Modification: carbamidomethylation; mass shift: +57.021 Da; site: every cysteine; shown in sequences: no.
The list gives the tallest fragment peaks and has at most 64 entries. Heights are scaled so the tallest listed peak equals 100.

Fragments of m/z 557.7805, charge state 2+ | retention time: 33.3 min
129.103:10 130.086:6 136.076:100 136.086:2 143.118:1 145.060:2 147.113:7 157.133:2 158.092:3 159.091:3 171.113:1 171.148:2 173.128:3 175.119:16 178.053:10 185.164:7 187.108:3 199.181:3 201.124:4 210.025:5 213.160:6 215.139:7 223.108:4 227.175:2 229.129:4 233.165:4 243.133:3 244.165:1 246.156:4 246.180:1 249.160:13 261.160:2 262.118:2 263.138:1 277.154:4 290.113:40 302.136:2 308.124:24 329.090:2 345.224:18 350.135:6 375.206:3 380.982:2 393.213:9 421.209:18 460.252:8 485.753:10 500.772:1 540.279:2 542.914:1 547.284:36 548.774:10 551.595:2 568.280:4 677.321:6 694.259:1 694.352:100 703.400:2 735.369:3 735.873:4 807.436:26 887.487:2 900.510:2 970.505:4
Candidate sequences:
1. GSYIFSDVAR	firm, 99%
Modified residues: none; Elemental formula: C50H75N13O16; Calculated monoisotopic mass: 1113.5455 Da; Bond coverage: 8 of 9; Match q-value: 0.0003; From protein: SD-repeat containing protein B domain-containing protein (DDB_G0269618, Q55DL3); Location: 314-323; Measured neutral mass: 1113.546 Da
Interpreted peaks:
129.103 10 unknown
130.086 6 unknown
136.076 100 imm. Y
136.086 2 unknown
143.118 1 internal VA-CO
145.060 2 b2+
147.113 7 unknown
157.133 2 unknown
158.092 3 y1-NH3+
159.091 3 unknown
171.113 1 internal VA
171.148 2 unknown
173.128 3 unknown
175.119 16 y1+
178.053 10 unknown
185.164 7 unknown
187.108 3 unknown
199.181 3 unknown
201.124 4 unknown
210.025 5 unknown
213.160 6 unknown
215.139 7 unknown
223.108 4 unknown
227.175 2 unknown
229.129 4 y2-NH3+
233.165 4 internal IF-CO
243.133 3 unknown
244.165 1 unknown
246.156 4 y2+
246.180 1 unknown
249.160 13 internal YI-CO
261.160 2 internal IF
262.118 2 unknown
263.138 1 unknown
277.154 4 internal YI
290.113 40 b3-H2O+
302.136 2 internal SDV
308.124 24 b3+
329.090 2 unknown
345.224 18 y3+
350.135 6 internal FSD
375.206 3 unknown
380.982 2 unknown
393.213 9 a4+
421.209 18 b4+
460.252 8 y4+
485.753 10 y8++
500.772 1 unknown
540.279 2 a5+
542.914 1 unknown
547.284 36 y5+
548.774 10 p-H2O++
551.595 2 unknown
568.280 4 b5+
677.321 6 y6-NH3+
694.259 1 unknown
694.352 100 y6+
703.400 2 unknown
735.369 3 unknown
735.873 4 unknown
807.436 26 y7+
887.487 2 unknown
900.510 2 unknown
970.505 4 y8+

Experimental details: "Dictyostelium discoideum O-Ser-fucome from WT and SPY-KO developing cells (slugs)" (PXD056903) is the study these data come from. The sample analysed here came from Dictyostelium discoideum. O-fucosylated proteins of Dictyostelium discoideum slugs were captured by immunoprecipitation with anti-O-Ser-fucose antibodies. Wild-type AX3 was compared with a spy knockout lacking the O-fucosyltransferase, using three biological replicates with three technical replicates each. Anti-FOS antibody bead immunoprecipitation from CHAPS lysate, elution with methylfucoside in urea, reduction, alkylation, LysC/trypsin digestion, C18 cleanup; nanoLC 75 min gradient, Q Exactive Plus, stepped HCD, top 20. Sample conditions: strain: AX3; genotype: wild type; treatment: immunoprecipitation with anti-O-Ser-fucose antibody; extract: anti-FOS immunoprecipitate. The proteins were cleaved with trypsin. The instrument was Q Exactive Plus, and the fragmentation method was HCD.